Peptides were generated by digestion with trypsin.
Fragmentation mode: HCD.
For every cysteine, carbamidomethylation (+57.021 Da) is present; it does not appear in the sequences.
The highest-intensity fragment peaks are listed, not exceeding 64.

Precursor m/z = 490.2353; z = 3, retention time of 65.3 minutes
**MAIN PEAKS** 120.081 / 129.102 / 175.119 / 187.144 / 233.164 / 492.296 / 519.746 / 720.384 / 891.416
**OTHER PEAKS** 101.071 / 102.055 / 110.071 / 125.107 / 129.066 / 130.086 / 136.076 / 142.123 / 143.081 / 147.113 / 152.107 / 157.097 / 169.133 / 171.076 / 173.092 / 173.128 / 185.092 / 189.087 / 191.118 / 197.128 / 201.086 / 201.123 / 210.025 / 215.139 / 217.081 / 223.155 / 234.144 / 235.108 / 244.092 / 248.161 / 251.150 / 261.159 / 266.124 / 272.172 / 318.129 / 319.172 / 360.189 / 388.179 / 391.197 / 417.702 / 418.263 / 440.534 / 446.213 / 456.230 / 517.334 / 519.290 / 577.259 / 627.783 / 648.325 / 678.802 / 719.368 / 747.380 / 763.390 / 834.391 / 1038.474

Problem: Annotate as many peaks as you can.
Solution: 175.12 [y1], 391.20 [y3], 519.29 [y4], 648.33 [y5], 719.37 [y6], 360.19 [y6²⁺], 834.39 [y7], 417.70 [y7²⁺], 891.42 [y8], 446.21 [y8²⁺], 1038.47 [y9], 519.75 [y9²⁺], 577.26 [y10²⁺], 627.78 [y11²⁺], 215.14 [b2], 197.13 [b2-H2O], 187.14 [a2], 173.09 [int AE-CO], 189.09 [int TD-CO], 201.09 [int AE], 217.08 [int TD], 244.09 [int GN(+0.98)A], 318.13 [int TTD], 102.06 [immonium E], 120.08 [immonium F]

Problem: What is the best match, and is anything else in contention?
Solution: LTTDFGN(+0.98)AEKTDR (confidence 99%)

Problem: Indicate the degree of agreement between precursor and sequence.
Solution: We calculate m/z 490.2353, so the error is -0.1 ppm.

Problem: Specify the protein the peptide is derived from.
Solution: Transferrin receptor protein 1 (TFRC, P02786), residues 656 to 668.

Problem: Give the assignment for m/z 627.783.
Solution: The signal at m/z 627.783 corresponds to y11²⁺, namely the last 11 residues (TDFGNAEKTDR), charge 2+.